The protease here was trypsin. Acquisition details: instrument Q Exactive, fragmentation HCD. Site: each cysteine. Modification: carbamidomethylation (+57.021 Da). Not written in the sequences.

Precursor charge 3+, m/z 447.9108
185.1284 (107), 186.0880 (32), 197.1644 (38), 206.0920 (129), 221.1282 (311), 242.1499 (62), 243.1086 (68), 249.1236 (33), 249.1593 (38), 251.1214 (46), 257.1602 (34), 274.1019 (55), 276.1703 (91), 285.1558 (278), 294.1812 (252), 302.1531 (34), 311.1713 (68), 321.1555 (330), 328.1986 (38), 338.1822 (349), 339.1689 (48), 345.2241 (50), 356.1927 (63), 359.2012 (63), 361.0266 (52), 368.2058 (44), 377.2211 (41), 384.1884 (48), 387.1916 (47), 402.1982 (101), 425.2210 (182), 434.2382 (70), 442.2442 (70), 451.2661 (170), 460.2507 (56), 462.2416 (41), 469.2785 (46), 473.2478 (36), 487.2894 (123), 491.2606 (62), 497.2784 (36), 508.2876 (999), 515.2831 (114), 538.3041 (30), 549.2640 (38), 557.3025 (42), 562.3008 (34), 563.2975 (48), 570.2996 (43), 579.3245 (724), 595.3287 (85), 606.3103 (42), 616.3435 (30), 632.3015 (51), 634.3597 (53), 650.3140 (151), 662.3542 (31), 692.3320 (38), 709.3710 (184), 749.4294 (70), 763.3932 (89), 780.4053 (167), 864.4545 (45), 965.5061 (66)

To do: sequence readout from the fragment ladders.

Neutral precursor mass: 1340.711 Da, from m/z 447.9108 at charge 3+.

y ions, from the C-terminus, starting at water plus a proton (19.018):
y2 338.1822: +319.1644 = a gap that fits R + Y (order open)
y3 451.2661: +113.0839 = L/I
y4 508.2876: +57.0215 = G
y5 579.3245: +71.0369 = A
y7 749.4294: +170.1049 = a gap that fits A + V, or G + L/I (order open)
y8 864.4545: +115.0251 = D
y9 965.5061: +101.0516 = T
From the last y ion to the whole peptide (MH+): 376.21 = an unassigned stretch

b series, N-terminal residue first, counted from a proton (1.007):
b2 249.1236: +248.1163 = a gap that fits F + T (order open)
b3 377.2211: +128.0975 = K
b(n) 650.3140: +273.0929 = a gap that fits S + W (order open)
b(n) 763.3932: +113.0792 = L/I

The complement of y 749.4294 lies 57.02 from b 650.3140: G

Combined: <248.1163>KTDGLAGL<319.1644>. These steps give only the mass of each gap. L is written for L/I.

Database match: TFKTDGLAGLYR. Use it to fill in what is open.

248.1163: TF, 248.116 by calculation
319.1644: YR, 319.164 by calculation
Calculated mass 1340.709 Da; observed 1340.711 Da.

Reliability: confident, 99%
Ions assigned: 221.13 [a2], 242.15 [int. GLA], 249.12 [b2], 274.10 [int. TDG], 276.17 [int. FK], 321.16 [y2-NH3], 338.18 [y2], 377.22 [b3], 402.20 [int. KTDG], 434.24 [y3-NH3], 451.27 [y3], 460.25 [b4-H2O], 491.26 [y4-NH3], 508.29 [y4], 562.30 [y5-NH3], 579.32 [y5], 632.30 [b6-H2O], 650.31 [b6], 749.43 [y7], 763.39 [b7], 864.45 [y8], 965.51 [y9]
Looks chimeric with: LANGLMFK, charge 2, m/z 447.25; its peaks: 185.13 [b2], 294.18 [y2], 356.19 [b4], 425.22 [y3], 469.28 [b5], 538.30 [y4], 595.33 [y5], 709.37 [y6], 780.41 [y7]